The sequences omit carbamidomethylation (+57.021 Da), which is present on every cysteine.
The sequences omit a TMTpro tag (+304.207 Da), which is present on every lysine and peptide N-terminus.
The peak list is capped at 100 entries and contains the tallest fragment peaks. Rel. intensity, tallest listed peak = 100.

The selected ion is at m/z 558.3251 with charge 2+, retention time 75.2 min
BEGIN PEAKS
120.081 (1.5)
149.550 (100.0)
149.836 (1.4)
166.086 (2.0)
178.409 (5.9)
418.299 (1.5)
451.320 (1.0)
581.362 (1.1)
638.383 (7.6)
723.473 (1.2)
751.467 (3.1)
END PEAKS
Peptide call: LYGIQAF
Confidence: good
Other possibilities: none in contention
Mods: only the fixed ones
Elemental formula: C48[13C]7H83N9[15N]2O13
Calculated mass: 1114.6347 Da
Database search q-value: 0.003
Source protein: GrpE protein homolog 1, mitochondrial (GRPEL1, Q9HAV7)
Observed mass: 1114.636 Da
Peptide ends: one end was not made by the enzyme
Order not fixed by the main ion series: Q5-A6
Ions assigned: Imm-F = 120.081, y1 = 166.086, b1 = 418.299, b2 = 581.362, b3 = 638.383, a4 = 723.473, b4 = 751.467

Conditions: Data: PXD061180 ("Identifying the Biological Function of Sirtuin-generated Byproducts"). Source organism: Homo sapiens. Enzyme used for proteolysis: trypsin. MS2 spectra: HCD, acquired on Orbitrap Fusion Lumos.